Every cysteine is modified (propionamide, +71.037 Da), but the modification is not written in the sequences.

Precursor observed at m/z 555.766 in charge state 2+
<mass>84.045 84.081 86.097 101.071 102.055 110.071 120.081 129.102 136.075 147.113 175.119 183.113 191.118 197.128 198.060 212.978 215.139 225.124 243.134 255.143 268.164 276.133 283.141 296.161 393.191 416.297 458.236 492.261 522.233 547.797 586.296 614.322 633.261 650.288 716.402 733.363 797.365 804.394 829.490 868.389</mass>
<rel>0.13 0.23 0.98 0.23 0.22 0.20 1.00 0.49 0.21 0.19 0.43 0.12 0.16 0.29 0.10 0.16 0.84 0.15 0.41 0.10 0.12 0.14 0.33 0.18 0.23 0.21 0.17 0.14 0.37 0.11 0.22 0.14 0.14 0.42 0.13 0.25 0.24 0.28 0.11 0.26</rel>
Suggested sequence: ELAFQEAM(+15.99)R
Reliability: near certain, 99%
Formula: C47H75N13O16S | Backbone bonds with an ion: 6 of 8 | Protein: Ethanolamine-phosphate cytidylyltransferase (PCYT2, Q5EA75) | Protein's organism: Bos taurus
Peaks accounted for: immonium E-H2O at 84.045; immonium L/I at 86.097; immonium Q at 101.071; a1 at 102.055; immonium F at 120.081; y1 at 175.119; a2 at 215.139; b2-H2O at 225.124; b2 at 243.134; int(FQ) at 276.133; b3-H2O at 296.161; y3 at 393.191; y4-CH4SO at 458.236; y4 at 522.233; y5-CH4SO at 586.296; y5-NH3 at 633.261; y5 at 650.288; y6-CH4SO at 733.363; y6 at 797.365; y7-CH4SO at 804.394; y7 at 868.389

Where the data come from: The sample comes from Bos taurus. Peptides were produced with trypsin as the protease. The peptides were measured on Q Exactive HF.